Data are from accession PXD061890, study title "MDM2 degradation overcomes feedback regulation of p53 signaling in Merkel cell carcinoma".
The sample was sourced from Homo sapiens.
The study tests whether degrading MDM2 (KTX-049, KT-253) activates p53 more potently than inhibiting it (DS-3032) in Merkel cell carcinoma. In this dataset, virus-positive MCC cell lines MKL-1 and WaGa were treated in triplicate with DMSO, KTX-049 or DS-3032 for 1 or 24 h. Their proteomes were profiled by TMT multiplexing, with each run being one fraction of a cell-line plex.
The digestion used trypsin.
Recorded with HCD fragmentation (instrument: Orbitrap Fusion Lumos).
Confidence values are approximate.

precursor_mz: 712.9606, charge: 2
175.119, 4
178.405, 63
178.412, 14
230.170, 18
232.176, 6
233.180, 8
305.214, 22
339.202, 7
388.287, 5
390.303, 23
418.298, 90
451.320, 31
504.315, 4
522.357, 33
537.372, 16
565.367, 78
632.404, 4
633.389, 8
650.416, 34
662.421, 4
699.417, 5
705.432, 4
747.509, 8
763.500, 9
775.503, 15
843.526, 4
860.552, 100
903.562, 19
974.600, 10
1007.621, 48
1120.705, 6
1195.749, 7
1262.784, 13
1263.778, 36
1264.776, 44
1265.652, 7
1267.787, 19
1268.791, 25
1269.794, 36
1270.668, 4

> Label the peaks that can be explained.
305.214 whole tag, 339.202 internal-PIQ, 390.303 a1, 418.298 b1, 451.320 y1, 504.315 y6^2, 522.357 y2, 537.372 a2, 565.367 b2, 632.404 y3-H2O, 633.389 y3-NH3, 650.416 y3, 662.421 b3, 747.509 a4, 763.500 y4, 775.503 b4, 843.526 y5-NH3, 860.552 y5, 903.562 b5, 974.600 b6, 1007.621 y6

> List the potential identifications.
(+304.21)-LFPIQAK(+304.21)
Chance of being right: 0.99

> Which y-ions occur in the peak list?
y1, y2, y3, y4, y5 and y6.